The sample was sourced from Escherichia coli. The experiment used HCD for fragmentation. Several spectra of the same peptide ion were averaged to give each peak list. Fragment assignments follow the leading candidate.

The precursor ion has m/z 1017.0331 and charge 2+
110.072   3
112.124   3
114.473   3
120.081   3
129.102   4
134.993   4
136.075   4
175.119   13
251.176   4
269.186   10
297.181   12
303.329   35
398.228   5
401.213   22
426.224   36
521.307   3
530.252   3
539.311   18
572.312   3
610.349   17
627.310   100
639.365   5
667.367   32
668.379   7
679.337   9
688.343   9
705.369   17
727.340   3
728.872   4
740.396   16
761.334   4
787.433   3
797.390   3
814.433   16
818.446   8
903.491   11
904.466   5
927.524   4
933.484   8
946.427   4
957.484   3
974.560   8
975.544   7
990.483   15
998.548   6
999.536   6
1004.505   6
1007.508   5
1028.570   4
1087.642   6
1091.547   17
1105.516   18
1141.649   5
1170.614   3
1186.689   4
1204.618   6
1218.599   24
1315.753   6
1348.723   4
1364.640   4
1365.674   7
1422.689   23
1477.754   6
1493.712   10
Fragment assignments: 175.119 y1 +R, 401.213 y3 +PE, 530.252 y4 +E, 627.310 y5 +P, 740.396 y6 +I, 990.483 y8 +SY, 1105.516 y9 +D, 1218.599 y10 +L, 1365.674 y11 +F, 1422.689 y12 +G, 1493.712 y13 +A, 120.081 imm. F, 136.075 imm. Y
Top hit: (pam)-ILELAGFLDSYIPEPER
Est. probability: 99%
Not ruled out: -
Modifications: propionamide on the N-terminus
Chemical formula: C94H145N21O29
Theoretical neutral mass: 2032.0517 Da
Matched intensity: 38%
Bonds covered: 11 of 16
Stretches of unproven order: I1-L4, S10-Y11, P15-E16